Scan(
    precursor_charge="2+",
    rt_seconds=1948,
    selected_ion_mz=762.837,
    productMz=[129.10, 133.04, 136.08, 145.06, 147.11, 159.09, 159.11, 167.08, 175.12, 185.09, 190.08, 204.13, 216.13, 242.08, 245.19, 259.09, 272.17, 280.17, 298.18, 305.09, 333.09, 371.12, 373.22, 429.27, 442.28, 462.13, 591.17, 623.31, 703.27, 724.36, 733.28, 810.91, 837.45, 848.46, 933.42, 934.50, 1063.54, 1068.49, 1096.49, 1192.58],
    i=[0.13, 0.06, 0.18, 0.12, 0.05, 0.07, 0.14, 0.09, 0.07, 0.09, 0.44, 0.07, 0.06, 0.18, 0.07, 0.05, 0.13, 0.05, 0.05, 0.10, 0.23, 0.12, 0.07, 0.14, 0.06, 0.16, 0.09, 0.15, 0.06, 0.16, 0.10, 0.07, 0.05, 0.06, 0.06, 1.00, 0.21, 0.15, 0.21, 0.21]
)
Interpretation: (+57.02)-DC(+57.02)EEPLTSYTPR
Posterior probability: 0.80
Could also be: D(+57.02)C(+57.02)EEPLTSYTPR (0.05)
Same sequence; the site is what is uncertain.
Precursor neutral mass: 1523.659 Da
Annotated peaks for the first candidate: y_1 at 175.12, y_2 at 272.17, y_3 at 373.22, y_5 at 623.31, y_6 at 724.36, y_7 at 837.45, y_8 at 934.50, y_9 at 1063.54, y_10 at 1192.58, b_2 at 333.09, b_3 at 462.13, b_4 at 591.17, a_1 at 145.06, a_2 at 305.09, int EE at 259.09, C(cam) immonium at 133.04, Y immonium at 136.08

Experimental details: Digestion enzyme: trypsin. Acquired on Q Exactive with HCD.